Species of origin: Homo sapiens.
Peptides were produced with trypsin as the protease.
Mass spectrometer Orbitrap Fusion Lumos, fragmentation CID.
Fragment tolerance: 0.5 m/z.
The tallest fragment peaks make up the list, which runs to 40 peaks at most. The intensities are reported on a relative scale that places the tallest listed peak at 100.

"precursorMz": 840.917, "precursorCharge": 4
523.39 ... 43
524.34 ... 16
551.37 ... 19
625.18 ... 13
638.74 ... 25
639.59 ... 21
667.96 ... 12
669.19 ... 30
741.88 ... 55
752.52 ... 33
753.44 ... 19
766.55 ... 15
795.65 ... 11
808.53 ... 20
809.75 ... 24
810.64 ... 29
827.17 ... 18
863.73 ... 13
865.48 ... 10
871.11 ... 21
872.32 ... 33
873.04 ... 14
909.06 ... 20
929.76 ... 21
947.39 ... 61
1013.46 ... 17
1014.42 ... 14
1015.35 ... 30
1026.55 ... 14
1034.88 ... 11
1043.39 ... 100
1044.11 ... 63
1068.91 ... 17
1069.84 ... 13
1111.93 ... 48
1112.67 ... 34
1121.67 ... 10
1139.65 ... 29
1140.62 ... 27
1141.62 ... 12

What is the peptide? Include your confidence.
[TMT6plex]-ASYPC[Carbamidomethyl]MSLHGGIDQYDRDSIINDFK[TMT6plex]
How sure: confident, 99%

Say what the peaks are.
1043.39	y16++
1111.93	y17++
523.39	y2
752.52	y4
872.32	y12++
669.19	y9++
1139.65	b8
929.76	y13++
551.37	b3
753.44	y4 isotope
524.34	y2 isotope
1026.55	b7
1121.67	b8-H2O

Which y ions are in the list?
y2, y4, y9, y12, y13, y16 and y17.

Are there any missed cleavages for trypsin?
Missed sites: 1, after R17.

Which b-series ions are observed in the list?
b3, b7 and b8.

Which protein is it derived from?
Probable ATP-dependent RNA helicase DDX46 (DDX46, Q7L014), residues 642 to 666.